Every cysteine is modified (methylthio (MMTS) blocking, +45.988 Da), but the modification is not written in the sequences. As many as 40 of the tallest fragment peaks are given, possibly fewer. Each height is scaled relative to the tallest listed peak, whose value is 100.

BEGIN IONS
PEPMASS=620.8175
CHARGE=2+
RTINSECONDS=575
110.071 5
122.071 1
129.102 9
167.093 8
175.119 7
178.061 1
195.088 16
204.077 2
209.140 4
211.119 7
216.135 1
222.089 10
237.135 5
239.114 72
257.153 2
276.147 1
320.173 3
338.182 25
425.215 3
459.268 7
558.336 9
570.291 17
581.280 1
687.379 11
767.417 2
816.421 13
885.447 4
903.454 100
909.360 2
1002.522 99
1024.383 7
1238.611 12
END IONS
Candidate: THVSEEVGGAVR, 99%
Modifications: none
Chemical formula: C51H85N17O19
Mass error: -0.3 ppm
Cleavages seen: 8 of 11
Order not fixed by the main ion series: G8-V11
Marked peaks: y1 (175.119), y5 (459.268), y6 (558.336), y7 (687.379), y8 (816.421), y9 (903.454), y10 (1002.522), y11^2+ (570.291), b2 (239.114), b3 (338.182), b4 (425.215), y9-18 (885.447), b3-18 (320.173), a2 (211.119), int. HV-28 (209.140), int. HV (237.135), imm(H) (110.071)

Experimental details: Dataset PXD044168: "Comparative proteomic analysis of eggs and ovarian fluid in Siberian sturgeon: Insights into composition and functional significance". Sample origin: Acipenser baerii. Protease for the digest: trypsin. MS used: Orbitrap Exploris 480.